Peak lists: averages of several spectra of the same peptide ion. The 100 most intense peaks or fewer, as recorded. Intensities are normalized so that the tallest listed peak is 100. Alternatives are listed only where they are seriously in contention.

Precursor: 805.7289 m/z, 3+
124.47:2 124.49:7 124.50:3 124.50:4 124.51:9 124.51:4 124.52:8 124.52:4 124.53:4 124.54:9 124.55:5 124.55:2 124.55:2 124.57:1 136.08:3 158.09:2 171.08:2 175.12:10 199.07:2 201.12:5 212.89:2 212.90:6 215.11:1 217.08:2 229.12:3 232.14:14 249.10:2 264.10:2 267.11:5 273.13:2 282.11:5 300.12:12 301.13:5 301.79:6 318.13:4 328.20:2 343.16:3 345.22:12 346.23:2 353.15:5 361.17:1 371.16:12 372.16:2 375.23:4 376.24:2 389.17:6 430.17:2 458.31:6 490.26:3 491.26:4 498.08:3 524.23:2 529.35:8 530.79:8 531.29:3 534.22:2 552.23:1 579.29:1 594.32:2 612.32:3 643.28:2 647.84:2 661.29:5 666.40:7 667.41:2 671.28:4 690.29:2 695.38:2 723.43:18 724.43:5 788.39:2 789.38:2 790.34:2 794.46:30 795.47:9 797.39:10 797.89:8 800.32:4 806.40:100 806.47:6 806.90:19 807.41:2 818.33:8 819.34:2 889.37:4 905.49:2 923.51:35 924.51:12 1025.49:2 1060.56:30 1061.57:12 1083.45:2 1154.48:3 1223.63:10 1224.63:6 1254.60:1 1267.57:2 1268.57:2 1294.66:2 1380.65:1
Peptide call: VM(ox)TEAQKESTAYHEAGHAIIGR
Match confidence: confident
Next best: -
Mods: oxidation on M2 | Formula: C102H163N31O35S | Matched intensity: 50% | Bond coverage: 12 of 21 | Protein: ATP-dependent zinc metalloprotease FtsH (ftsH, P0AAI3) | Position in protein: 402-423 | Order taken from the database: V1-T10
Fragment ions: y9 = 923.51, y10 = 1060.56, y8 = 794.46, y7 = 723.43, y2 = 232.14, y3 = 345.22, y10 iso1 = 1061.57, y9 iso1 = 924.51, int(EST-H2O) = 300.12, y15-H2O 2+ = 797.39, y1 = 175.12, y11 = 1223.63, y8 iso1 = 795.47, y15-H2O 2+ iso1 = 797.89, y10 2+ = 530.79, y5 = 529.35, y6 = 666.40, int(ESTA) = 389.17, y4 = 458.31, y11 iso1 = 1224.63, int(YH) = 301.13, y7 iso1 = 724.43, int(HE) = 267.11, int(EST) = 318.13, y10 2+ iso1 = 531.29, y11 2+ = 612.32, immonium Y = 136.08, y12 2+ = 647.84, int(YHE) = 430.17, y9-H2O = 905.49, int(AYH) = 372.16, int(ES-H2O) = 199.07, int(ES) = 217.08, y12 = 1294.66, int(YH-CO) = 273.13, y1-NH3 = 158.09, y6 iso1 = 667.41, y3-NH3 = 328.20, y3 iso1 = 346.23, int(HE-H2O) = 249.10, y2-NH3 = 215.11

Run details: Derived from Escherichia coli. Tandem mass spectra were obtained by HCD.